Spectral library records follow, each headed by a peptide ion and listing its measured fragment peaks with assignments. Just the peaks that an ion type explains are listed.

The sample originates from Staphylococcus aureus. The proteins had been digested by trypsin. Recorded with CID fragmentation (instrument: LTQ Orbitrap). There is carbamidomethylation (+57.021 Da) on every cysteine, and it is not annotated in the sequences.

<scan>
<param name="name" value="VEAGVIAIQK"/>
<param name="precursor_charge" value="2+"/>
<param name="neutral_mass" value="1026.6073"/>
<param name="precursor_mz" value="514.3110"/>
<peaks>
<p mz="799.504" relInt="100.0" annotation="y8"/>
<p mz="572.377" relInt="45.6" annotation="y5"/>
<p mz="229.119" relInt="27.1" annotation="b2"/>
<p mz="456.246" relInt="24.7" annotation="b5"/>
<p mz="728.467" relInt="22.9" annotation="y7"/>
<p mz="459.293" relInt="16.7" annotation="y4"/>
<p mz="569.330" relInt="12.3" annotation="b6"/>
<p mz="201.124" relInt="10.5" annotation="a2"/>
<p mz="300.156" relInt="9.5" annotation="b3"/>
<p mz="671.446" relInt="6.9" annotation="y6"/>
<p mz="881.509" relInt="6.5" annotation="b9"/>
<p mz="505.306" relInt="6.2" annotation="p-H2O 2+"/>
<p mz="753.450" relInt="5.8" annotation="b8"/>
<p mz="388.256" relInt="5.7" annotation="y3"/>
<p mz="505.801" relInt="5.0" annotation="p-NH3 2+"/>
<p mz="640.366" relInt="5.0" annotation="b7"/>
<p mz="357.178" relInt="5.0" annotation="b4"/>
<p mz="438.235" relInt="3.3" annotation="b5-H2O"/>
<p mz="275.171" relInt="3.2" annotation="y2"/>
<p mz="928.544" relInt="2.5" annotation="y9"/>
<p mz="400.257" relInt="2.4" annotation="y8 2+"/>
<p mz="428.250" relInt="2.3" annotation="a5"/>
<p mz="339.167" relInt="2.2" annotation="b4-H2O"/>
<p mz="541.336" relInt="1.6" annotation="a6"/>
<p mz="329.183" relInt="1.6" annotation="a4"/>
<p mz="464.775" relInt="1.5" annotation="y9 2+"/>
</peaks>
</scan>
Certainty: 99%

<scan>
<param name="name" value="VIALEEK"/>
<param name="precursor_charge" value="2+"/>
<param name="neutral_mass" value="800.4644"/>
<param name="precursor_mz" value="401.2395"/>
<peaks>
<p mz="589.320" relInt="100.0" annotation="y5"/>
<p mz="185.165" relInt="23.4" annotation="a2"/>
<p mz="213.160" relInt="20.4" annotation="b2"/>
<p mz="518.283" relInt="5.2" annotation="y4"/>
<p mz="702.404" relInt="3.3" annotation="y6"/>
<p mz="284.197" relInt="3.1" annotation="b3"/>
<p mz="276.156" relInt="3.0" annotation="y2"/>
<p mz="387.188" relInt="1.7" annotation="y3-H2O"/>
<p mz="526.325" relInt="1.5" annotation="b5"/>
</peaks>
</scan>
Certainty: 90%

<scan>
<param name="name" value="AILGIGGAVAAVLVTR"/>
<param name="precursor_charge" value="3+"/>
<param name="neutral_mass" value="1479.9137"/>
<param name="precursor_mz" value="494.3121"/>
<peaks>
<p mz="375.236" relInt="100.0" annotation="y3"/>
<p mz="488.320" relInt="61.4" annotation="y4"/>
<p mz="649.406" relInt="58.4" annotation="y14 2+ iso1"/>
<p mz="648.905" relInt="41.3" annotation="y14 2+"/>
<p mz="276.167" relInt="33.1" annotation="y2"/>
<p mz="592.362" relInt="23.2" annotation="y13 2+"/>
<p mz="993.611" relInt="22.8" annotation="b12"/>
<p mz="894.541" relInt="21.6" annotation="b11"/>
<p mz="468.319" relInt="20.4" annotation="b5"/>
<p mz="587.389" relInt="18.2" annotation="y5"/>
<p mz="729.460" relInt="12.1" annotation="y7"/>
<p mz="658.425" relInt="10.4" annotation="y6"/>
<p mz="365.236" relInt="10.2" annotation="y7 2+"/>
<p mz="752.468" relInt="9.4" annotation="b9"/>
<p mz="298.213" relInt="8.5" annotation="b3"/>
<p mz="185.128" relInt="8.3" annotation="b2"/>
<p mz="507.312" relInt="6.2" annotation="y11 2+"/>
</peaks>
</scan>
Certainty: 99%

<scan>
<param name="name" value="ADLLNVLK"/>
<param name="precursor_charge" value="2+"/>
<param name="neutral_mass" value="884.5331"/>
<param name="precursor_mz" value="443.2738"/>
<peaks>
<p mz="699.478" relInt="100.0" annotation="y6"/>
<p mz="586.393" relInt="84.4" annotation="y5"/>
<p mz="434.269" relInt="83.6" annotation="p-H2O 2+"/>
<p mz="473.309" relInt="68.7" annotation="y4"/>
<p mz="350.242" relInt="42.4" annotation="y6 2+"/>
<p mz="434.765" relInt="32.5" annotation="p-NH3 2+"/>
<p mz="739.437" relInt="26.3" annotation="b7"/>
<p mz="300.156" relInt="24.9" annotation="b3"/>
<p mz="722.409" relInt="23.7" annotation="b7-NH3"/>
<p mz="187.071" relInt="20.5" annotation="b2"/>
<p mz="413.239" relInt="20.4" annotation="b4"/>
<p mz="395.229" relInt="15.9" annotation="b4-H2O"/>
<p mz="260.198" relInt="15.7" annotation="y2"/>
<p mz="147.113" relInt="14.4" annotation="y1"/>
<p mz="626.352" relInt="11.3" annotation="b6"/>
<p mz="342.202" relInt="9.1" annotation="int. DLL"/>
</peaks>
</scan>
Certainty: 90%